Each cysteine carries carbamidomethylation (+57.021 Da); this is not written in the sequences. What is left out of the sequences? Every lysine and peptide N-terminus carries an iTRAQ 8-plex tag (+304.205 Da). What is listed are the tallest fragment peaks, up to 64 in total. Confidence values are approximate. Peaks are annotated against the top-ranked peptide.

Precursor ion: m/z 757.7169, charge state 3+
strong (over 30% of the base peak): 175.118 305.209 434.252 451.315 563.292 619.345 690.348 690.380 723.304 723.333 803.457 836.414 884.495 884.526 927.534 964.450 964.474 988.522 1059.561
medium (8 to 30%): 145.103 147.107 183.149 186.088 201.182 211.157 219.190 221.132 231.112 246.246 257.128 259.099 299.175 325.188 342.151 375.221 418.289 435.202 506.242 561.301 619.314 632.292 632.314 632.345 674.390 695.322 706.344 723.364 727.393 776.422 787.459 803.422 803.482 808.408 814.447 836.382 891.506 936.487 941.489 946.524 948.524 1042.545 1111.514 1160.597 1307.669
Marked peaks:
- 964.474: b5
- 723.333: b3
- 988.522: y9
- 175.118: y1
- 690.348: y6
- 836.414: b4
- 563.292: b2
- 803.457: y7
- 434.252: b1
- 305.209: tag ion
- 1059.561: y10
- 1160.597: y11
- 1042.545: y10-NH3
- 619.314: y5
- 1307.669: y12
- 435.202: y3
- 506.242: y4
- 695.322: a3
Best hit: EECLQFTANALALAMER
Conf.: very high
Modifications: only the fixed ones
Theoretical neutral mass: 2270.1342 Da
Error: -2.3 ppm
Intensity explained: 40%
Bonds covered: 14 of 16
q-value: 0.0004
Protein's organism: Felis catus
Measured neutral mass: 2270.129 Da
Order not fixed by the main ion series: N9-A10, M15-E16

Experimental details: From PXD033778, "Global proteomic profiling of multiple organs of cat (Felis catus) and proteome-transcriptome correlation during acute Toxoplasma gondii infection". Sample from Felis catus. Sample details: time: 7 days post-infection. Digestion enzyme: trypsin. Source instrument: TripleTOF 5600.